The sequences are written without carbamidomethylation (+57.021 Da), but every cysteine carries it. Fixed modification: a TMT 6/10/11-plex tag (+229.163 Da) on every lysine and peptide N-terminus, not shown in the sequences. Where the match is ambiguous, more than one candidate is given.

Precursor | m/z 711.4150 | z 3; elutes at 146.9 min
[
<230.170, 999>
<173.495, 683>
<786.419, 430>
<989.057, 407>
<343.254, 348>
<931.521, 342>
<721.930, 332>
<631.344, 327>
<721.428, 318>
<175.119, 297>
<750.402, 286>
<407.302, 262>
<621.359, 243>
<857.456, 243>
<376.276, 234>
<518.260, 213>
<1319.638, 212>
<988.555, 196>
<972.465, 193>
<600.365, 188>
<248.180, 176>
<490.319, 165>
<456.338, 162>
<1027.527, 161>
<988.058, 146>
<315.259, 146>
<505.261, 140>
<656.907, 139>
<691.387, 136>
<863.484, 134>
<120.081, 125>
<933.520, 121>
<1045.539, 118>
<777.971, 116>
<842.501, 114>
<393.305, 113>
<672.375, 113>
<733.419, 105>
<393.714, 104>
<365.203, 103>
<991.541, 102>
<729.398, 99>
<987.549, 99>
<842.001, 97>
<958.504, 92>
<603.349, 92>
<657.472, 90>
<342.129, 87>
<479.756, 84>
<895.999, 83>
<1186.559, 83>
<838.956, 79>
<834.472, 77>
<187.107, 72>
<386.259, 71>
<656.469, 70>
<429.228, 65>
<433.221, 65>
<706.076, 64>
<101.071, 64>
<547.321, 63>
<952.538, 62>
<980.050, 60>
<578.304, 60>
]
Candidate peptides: {"LLKPCELELQFQR": "99%"}
PTMs: only the fixed ones
Calculated mass: 2131.2229 Da
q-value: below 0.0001
Neutral mass: 2131.223 Da
Fragment matches:
[
<230.170, 999> "intact tag"
<173.495, 683> "unknown"
<786.419, 430> "unknown"
<989.057, 407> "unknown"
<343.254, 348> "b1"
<931.521, 342> "unknown"
<721.930, 332> "b8^2+ isotope"
<631.344, 327> "unknown"
<721.428, 318> "b8^2+"
<175.119, 297> "y1"
<750.402, 286> "unknown"
<407.302, 262> "b3^2+"
<621.359, 243> "unknown"
<857.456, 243> "unknown"
<376.276, 234> "unknown"
<518.260, 213> "int. ELQF"
<1319.638, 212> "y10"
<988.555, 196> "unknown"
<972.465, 193> "unknown"
<600.365, 188> "b6^2+"
<248.180, 176> "unknown"
<490.319, 165> "unknown"
<456.338, 162> "b2"
<1027.527, 161> "unknown"
<988.058, 146> "unknown"
<315.259, 146> "a1"
<505.261, 140> "unknown"
<656.907, 139> "b7^2+"
<691.387, 136> "y5"
<863.484, 134> "unknown"
<120.081, 125> "F immonium"
<933.520, 121> "y7"
<1045.539, 118> "y8-NH3"
<777.971, 116> "b9^2+"
<842.501, 114> "b10^2+ isotope"
<393.305, 113> "unknown"
<672.375, 113> "unknown"
<733.419, 105> "unknown"
<393.714, 104> "unknown"
<365.203, 103> "unknown"
<991.541, 102> "unknown"
<729.398, 99> "unknown"
<987.549, 99> "unknown"
<842.001, 97> "b10^2+"
<958.504, 92> "unknown"
<603.349, 92> "unknown"
<657.472, 90> "unknown"
<342.129, 87> "unknown"
<479.756, 84> "unknown"
<895.999, 83> "unknown"
<1186.559, 83> "unknown"
<838.956, 79> "y11^2+"
<834.472, 77> "unknown"
<187.107, 72> "unknown"
<386.259, 71> "unknown"
<656.469, 70> "unknown"
<429.228, 65> "unknown"
<433.221, 65> "y3-NH3"
<706.076, 64> "unknown"
<101.071, 64> "Q immonium"
<547.321, 63> "unknown"
<952.538, 62> "unknown"
<980.050, 60> "unknown"
<578.304, 60> "y4"
]
Probable second peptide in the scan: LEEAGGATSVQIEMNK/3 at m/z 712.38, with y1 376.28, y2 490.32, y3 621.36, b4 672.38, b5 729.40, y4 750.40, b6 786.42, b7 857.46, y5 863.48, b8 958.50, y6 991.54

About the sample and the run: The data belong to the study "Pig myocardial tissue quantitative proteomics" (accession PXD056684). Organism(s): Sus scrofa domesticus. Sample conditions: strain: Large White; material: myocardial tissue. For digestion, trypsin was used. Instrument: Orbitrap Fusion (fragmentation by HCD).